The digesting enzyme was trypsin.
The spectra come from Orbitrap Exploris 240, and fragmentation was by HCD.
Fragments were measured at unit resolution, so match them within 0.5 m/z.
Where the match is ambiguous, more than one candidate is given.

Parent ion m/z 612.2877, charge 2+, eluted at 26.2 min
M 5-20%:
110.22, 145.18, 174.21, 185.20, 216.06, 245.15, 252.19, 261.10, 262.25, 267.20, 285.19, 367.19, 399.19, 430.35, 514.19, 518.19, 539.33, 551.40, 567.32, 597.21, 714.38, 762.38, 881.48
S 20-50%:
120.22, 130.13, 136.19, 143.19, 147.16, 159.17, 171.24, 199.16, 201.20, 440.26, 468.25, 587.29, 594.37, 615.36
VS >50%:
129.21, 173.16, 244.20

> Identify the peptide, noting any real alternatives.
SGVVTDGGHFFT [0.99]

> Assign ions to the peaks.
110.22  imm(H)
145.18  b2
216.06  a3
244.20  b3
267.20  y2
551.40  y4
762.38  y7-H2O
881.48  y8